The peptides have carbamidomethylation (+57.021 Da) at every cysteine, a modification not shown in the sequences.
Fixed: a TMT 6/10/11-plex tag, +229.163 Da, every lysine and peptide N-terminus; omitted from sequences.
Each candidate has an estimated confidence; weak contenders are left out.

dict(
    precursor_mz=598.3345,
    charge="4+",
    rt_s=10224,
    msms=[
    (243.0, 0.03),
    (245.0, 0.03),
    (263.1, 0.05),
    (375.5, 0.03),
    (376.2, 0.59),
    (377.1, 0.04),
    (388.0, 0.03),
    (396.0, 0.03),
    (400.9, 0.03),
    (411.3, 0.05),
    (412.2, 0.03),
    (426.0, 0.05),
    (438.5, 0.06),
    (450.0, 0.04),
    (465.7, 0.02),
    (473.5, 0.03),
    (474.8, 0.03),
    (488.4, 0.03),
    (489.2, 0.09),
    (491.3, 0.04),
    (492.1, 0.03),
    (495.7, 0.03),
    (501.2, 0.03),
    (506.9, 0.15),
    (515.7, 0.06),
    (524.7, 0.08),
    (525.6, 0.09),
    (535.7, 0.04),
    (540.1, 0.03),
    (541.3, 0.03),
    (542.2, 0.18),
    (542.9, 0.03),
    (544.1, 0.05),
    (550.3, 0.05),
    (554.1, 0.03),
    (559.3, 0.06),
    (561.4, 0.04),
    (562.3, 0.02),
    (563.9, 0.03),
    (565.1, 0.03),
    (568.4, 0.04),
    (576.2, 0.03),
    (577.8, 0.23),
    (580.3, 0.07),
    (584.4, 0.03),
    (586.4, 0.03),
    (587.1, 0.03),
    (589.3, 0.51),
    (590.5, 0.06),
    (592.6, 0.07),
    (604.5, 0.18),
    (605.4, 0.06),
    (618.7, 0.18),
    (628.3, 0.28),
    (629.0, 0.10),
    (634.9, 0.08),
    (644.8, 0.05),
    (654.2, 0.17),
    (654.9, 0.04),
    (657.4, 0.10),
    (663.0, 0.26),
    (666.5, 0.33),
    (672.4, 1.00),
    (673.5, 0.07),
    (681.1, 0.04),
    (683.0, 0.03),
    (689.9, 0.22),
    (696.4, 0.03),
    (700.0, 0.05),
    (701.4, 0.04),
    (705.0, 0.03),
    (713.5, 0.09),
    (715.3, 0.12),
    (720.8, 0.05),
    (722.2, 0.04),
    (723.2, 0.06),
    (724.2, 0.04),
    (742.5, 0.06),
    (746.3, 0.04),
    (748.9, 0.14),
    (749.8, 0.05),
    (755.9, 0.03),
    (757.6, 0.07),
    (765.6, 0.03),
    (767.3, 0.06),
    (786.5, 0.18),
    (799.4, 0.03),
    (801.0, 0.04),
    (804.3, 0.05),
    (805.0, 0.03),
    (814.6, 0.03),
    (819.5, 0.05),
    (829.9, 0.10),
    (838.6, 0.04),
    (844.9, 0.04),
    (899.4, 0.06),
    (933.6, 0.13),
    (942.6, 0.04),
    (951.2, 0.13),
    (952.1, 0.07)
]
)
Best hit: DELQALLAATSTAGSQDIK
Assignment confidence: 0.99
Close rivals: none
Mods: only the fixed ones
Elemental formula: C97[13C]8H178N24[15N]2O36
Error: -0.7 ppm
Explained intensity: 35%
Assignments: y1 at 376.2 | y1 isotope at 377.1 | y2 at 489.2 | b7(2+) at 506.9 | b9(2+) at 577.8 | y3 at 604.5 | y3 isotope at 605.4 | y10(2+) at 618.7 | b10(2+) at 628.3 | y11(2+) at 654.2 | b11-H2O(2+) at 663.0 | y12(2+) at 689.9 | b12-H2O(2+) at 713.5 | b4 at 715.3 | b13-H2O(2+) at 748.9 | b14(2+) or b5 at 786.5 | y5 at 819.5 | b6 at 899.4

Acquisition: Sample species: Homo sapiens. The peptides result from digestion with trypsin. The instrument was Orbitrap Fusion, and the fragmentation method was CID. Expect fragment mass errors of up to 0.5 m/z.